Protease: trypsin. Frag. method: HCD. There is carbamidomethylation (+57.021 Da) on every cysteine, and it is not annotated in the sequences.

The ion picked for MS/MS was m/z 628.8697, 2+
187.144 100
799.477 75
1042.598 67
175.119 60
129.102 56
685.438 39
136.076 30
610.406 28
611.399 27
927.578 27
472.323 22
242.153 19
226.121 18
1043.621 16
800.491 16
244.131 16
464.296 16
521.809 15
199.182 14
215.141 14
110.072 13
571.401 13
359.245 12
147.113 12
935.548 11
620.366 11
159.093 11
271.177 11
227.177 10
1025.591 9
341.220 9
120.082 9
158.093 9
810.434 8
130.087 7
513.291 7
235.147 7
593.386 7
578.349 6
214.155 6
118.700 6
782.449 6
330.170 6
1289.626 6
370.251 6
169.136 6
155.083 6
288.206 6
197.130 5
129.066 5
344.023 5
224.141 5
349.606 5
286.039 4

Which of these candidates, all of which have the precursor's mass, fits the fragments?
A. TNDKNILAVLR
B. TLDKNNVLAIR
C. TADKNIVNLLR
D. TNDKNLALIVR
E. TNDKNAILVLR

B, that is, TLDKNNVLAIR. b and y ions that find a matching peak: 4 for A, 14 for B, 3 for C, 3 for D and 3 for E.

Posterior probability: 0.99
Fragment ions: y1-NH3 (158.093), y1 (175.119), a2 (187.144), b2-H2O (197.130), b2 (215.141), internal DK (244.131), y2-NH3 (271.177), y2 (288.206), b3 (330.170), y3 (359.245), y8 2+ (464.296), y4 (472.323), y9-NH3 2+ (513.291), y9 2+ (521.809), y5 (571.401), y10 2+ (578.349), precursor-NH3 2+ (620.366), y6 (685.438), y7-NH3 (782.449), y7 (799.477), y8 (927.578), y9-NH3 (1025.591), y9 (1042.598)